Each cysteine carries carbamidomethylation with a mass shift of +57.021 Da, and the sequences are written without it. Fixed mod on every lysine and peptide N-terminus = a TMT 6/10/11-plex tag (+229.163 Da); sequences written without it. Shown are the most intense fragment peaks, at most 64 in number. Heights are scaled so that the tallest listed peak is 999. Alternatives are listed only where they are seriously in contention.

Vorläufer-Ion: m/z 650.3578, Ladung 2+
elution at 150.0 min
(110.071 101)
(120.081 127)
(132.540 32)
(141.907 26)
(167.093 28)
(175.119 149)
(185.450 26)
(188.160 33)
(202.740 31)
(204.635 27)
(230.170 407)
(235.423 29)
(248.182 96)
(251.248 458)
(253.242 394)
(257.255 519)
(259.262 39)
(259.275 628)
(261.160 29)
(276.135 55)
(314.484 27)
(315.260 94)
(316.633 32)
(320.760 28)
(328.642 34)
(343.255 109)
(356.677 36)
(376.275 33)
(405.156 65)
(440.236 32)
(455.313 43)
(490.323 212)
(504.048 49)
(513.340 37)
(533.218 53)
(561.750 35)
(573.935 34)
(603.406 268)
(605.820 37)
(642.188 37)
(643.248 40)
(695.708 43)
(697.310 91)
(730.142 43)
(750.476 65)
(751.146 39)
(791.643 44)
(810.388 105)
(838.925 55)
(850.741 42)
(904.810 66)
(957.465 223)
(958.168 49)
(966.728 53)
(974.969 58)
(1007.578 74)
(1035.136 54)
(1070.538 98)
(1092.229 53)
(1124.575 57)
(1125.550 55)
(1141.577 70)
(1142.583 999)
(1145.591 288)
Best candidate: IFIFQCSR
Confidence: near certain, 98%
Not ruled out: none found
PTMs: only the fixed ones
Chemical formula: C57[13C]4H95N14[15N]O14S
Calculated monoisotopic mass: 1298.7008 Da
Share of listed intensity explained: 27%
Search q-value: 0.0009
Peak annotations: 120.08 -> immonium F; 175.12 -> y1; 230.17 -> cleaved tag; 315.26 -> a1; 343.26 -> b1; 405.16 -> y3-NH3; 490.32 -> b2; 533.22 -> y4-NH3; 603.41 -> b3; 697.31 -> y5; 750.48 -> b4; 810.39 -> y6; 957.47 -> y7

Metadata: The sample is from Mytilus galloprovincialis. Sample details: run type: fraction series; material: gills; mixed conditions: control, solvent control (acetone) and TDCPP 10 µg/L at 7 and 28 days; extract: high pH reversed-phase peptide fraction; fraction: fraction 8. Proteins were digested with trypsin. What were the spectra measured on? LTQ Orbitrap Elite.